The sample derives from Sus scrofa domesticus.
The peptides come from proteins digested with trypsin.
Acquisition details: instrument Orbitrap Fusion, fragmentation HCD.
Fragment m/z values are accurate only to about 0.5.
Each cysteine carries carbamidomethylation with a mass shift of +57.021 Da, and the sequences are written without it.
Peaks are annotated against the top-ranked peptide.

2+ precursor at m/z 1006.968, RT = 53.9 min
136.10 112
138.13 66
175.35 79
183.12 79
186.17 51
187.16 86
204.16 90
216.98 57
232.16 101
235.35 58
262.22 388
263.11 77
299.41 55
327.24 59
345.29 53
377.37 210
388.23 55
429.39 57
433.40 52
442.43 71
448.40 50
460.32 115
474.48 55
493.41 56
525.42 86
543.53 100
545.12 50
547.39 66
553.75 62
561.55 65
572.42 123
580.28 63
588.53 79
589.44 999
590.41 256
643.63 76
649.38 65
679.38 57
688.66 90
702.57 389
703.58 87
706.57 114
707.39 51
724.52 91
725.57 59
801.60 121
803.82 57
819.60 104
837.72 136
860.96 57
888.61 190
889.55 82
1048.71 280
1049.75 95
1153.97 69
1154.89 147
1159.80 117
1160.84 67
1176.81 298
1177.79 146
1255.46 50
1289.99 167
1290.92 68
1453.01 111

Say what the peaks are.
y1 +R 175.35; y2 +S 262.22; y3 +D 377.37; y5 +PD 589.44; y6 +L 702.57; y7 +V 801.60; y8 +S 888.61; y9 +C 1048.71; y10 +Q 1176.81; y11 +I 1289.99; y12 +Y 1453.01; b3 +SGS 232.16; b4 +L 345.29; b5 +D 460.32; b6 +T 561.55; b7 +Y 724.52; b8 +I 837.72; y4-18 474.48; y5-17 572.42; y10-17 1159.80; b4-18 327.24; b5-18 442.43; b6-18 543.53; b7-18 706.57; b8-18 819.60; a3 204.16; immonium Y 136.10; y5 isotope 590.41; y6 isotope 703.58; b7-18 isotope 707.39; y8 isotope 889.55; y9 isotope 1049.75; y10-17 isotope 1160.84; y10 isotope 1177.79; y11 isotope 1290.92

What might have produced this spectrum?
SGSLDTYIQCSVLPDDSR
Conf.: almost certain, 99%

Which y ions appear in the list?
y1, y2, y3, y5, y6, y7, y8, y9, y10, y11 and y12.

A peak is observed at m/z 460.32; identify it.
m/z 460.32 = b5; the first 5 residues (SGSLD), charge 1+.

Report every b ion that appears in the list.
b3, b4, b5, b6, b7 and b8.